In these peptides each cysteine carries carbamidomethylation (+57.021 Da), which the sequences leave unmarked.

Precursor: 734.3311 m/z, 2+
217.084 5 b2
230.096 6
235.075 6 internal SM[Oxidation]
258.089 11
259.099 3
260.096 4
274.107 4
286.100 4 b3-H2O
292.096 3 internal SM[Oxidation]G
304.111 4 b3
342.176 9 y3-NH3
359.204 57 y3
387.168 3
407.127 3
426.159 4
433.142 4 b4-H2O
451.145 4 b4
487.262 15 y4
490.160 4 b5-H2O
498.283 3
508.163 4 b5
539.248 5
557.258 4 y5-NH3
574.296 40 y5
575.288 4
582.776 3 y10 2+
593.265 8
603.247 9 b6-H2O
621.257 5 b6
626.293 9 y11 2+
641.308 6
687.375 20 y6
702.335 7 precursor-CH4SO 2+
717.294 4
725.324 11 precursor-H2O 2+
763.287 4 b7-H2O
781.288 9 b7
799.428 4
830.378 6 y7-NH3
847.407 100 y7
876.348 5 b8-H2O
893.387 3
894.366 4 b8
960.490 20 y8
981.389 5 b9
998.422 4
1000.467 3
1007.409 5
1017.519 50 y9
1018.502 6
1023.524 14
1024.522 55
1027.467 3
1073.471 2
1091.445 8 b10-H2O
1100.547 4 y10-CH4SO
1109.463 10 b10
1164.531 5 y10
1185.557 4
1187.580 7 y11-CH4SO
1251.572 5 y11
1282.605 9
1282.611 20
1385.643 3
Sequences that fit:
#1 TDSM[Oxidation]GLCLSQPSR | very strong, 99%
Modifications: oxidation on M4
Elemental formula: C57H98N18O23S2
Calculated monoisotopic mass: 1466.6494 Da
Precursor error: -1.2 ppm
Backbone bonds with an ion: 9 of 12
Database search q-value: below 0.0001
Neutral mass: 1466.648 Da

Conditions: The sample was obtained from Sus scrofa domesticus. Sperm pellets extracted in urea/thiourea/CHAPS buffer, cleaned by 1D SDS-PAGE, in-gel trypsin digestion; nanoLC C18 180 min gradient on TripleTOF 5600, data-dependent acquisition for the spectral library and SWATH for quantification. Proteins were proteolysed with trypsin. What were the spectra measured on? TripleTOF 5600.